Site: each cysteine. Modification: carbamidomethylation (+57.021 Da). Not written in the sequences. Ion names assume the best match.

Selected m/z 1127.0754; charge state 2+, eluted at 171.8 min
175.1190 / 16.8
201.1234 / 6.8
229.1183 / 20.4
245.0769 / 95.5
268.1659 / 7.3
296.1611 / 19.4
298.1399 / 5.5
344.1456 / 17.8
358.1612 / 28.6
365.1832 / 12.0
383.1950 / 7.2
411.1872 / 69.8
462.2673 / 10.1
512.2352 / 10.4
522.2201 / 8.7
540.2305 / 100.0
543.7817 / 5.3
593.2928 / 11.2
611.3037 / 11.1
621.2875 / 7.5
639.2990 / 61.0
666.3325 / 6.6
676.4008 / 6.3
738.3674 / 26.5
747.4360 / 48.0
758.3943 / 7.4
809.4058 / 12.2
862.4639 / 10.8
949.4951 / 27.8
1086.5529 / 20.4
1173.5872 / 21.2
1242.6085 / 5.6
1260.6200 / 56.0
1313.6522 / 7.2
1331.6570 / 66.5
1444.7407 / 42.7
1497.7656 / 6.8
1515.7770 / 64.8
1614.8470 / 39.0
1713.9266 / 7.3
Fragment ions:
175.1190  y1 +R
462.2673  y4 +SSL
676.4008  y6 +TL
747.4360  y7 +A
862.4639  y8 +D
949.4951  y9 +S
1086.5529  y10 +H
1173.5872  y11 +S
1260.6200  y12 +S
1331.6570  y13 +A
666.3325  y13++
1444.7407  y14 +L
1515.7770  y15 +A
758.3943  y15++
1614.8470  y16 +V
1713.9266  y17 +V
296.1611  b3 +(pyro)-QAL
411.1872  b4 +D
540.2305  b5 +E
639.2990  b6 +V
738.3674  b7 +V
809.4058  b8 +A
1242.6085  y12-H2O
1313.6522  y13-H2O
1497.7656  y15-H2O
522.2201  b5-H2O
621.2875  b6-H2O
268.1659  a3
383.1950  a4
512.2352  a5
611.3037  a6
201.1234  internal LS
229.1183  internal LD
245.0769  internal DE
344.1456  internal DEV
358.1612  internal LDE
Proposed peptide: (pyro)-QALDEVVALASSHSDATLSSLR [0.99]
Modified residues: cyclisation to pyroglutamate on the N-terminus | Formula: C95H157N27O36 | Mass error: +3.5 ppm | Explained intensity: 97% | Bond coverage: 16 of 21 | Organism: Chlamydomonas reinhardtii | Observed mass: 2252.136 Da

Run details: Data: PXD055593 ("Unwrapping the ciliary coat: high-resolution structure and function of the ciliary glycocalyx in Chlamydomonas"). Sample: Chlamydomonas reinhardtii. Recorded for this sample: strain: M32; genotype: wild type; material: isolated cilia. Protein digestion was performed with trypsin. These are HCD spectra acquired on Q Exactive HF.